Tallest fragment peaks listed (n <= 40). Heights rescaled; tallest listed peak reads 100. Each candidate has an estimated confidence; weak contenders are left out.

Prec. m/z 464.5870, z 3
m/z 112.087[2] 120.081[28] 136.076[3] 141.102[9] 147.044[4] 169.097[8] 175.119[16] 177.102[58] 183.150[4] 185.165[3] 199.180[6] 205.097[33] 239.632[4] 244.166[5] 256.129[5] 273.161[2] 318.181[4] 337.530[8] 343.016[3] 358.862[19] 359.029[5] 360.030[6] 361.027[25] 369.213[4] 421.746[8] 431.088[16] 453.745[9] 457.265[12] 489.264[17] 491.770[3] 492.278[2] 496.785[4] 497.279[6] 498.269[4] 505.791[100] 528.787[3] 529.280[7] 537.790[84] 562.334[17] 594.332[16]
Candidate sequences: {"GFLPASLVEM(ox)RR": "confident, 99%"}
Modifications: oxidation on M10
Monoisotopic mass: 1390.7391 Da
Share of listed intensity explained: 81%
Bonds covered: 6 of 11
Source protein: Small ribosomal subunit protein bS1 (rpsA, Q0RPU6)
Location: 184-195
Residues whose order the peaks leave open: G1-F2, S6-E9, M10-R11
Annotation:
m/z 112.087[2][imm R-NH3] 120.081[28][imm F] 136.076[3][unknown] 141.102[9][internal PA-CO] 147.044[4][unknown] 169.097[8][internal PA] 175.119[16][y(1)] 177.102[58][a(2)] 183.150[4][unknown] 185.165[3][unknown] 199.180[6][unknown] 205.097[33][b(2)] 239.632[4][y(3)^2+] 244.166[5][unknown] 256.129[5][internal PAS] 273.161[2][unknown] 318.181[4][b(3)] 337.530[8][unknown] 343.016[3][unknown] 358.862[19][y(9)^3+] 359.029[5][unknown] 360.030[6][unknown] 361.027[25][unknown] 369.213[4][internal LPAS] 421.746[8][y(7)-CH4SO^2+] 431.088[16][unknown] 453.745[9][y(7)^2+] 457.265[12][y(8)-CH4SO^2+] 489.264[17][y(8)^2+] 491.770[3][unknown] 492.278[2][unknown] 496.785[4][unknown] 497.279[6][unknown] 498.269[4][unknown] 505.791[100][y(9)-CH4SO^2+] 528.787[3][y(9)-H2O^2+] 529.280[7][y(9)-NH3^2+] 537.790[84][y(9)^2+] 562.334[17][y(10)-CH4SO^2+] 594.332[16][y(10)^2+]

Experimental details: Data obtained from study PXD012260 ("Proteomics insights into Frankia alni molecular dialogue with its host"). Organism: Frankia alni ACN14a. Sample details: strain: ACN14a. Enzyme: trypsin. The experiment used Q Exactive as its mass spectrometer.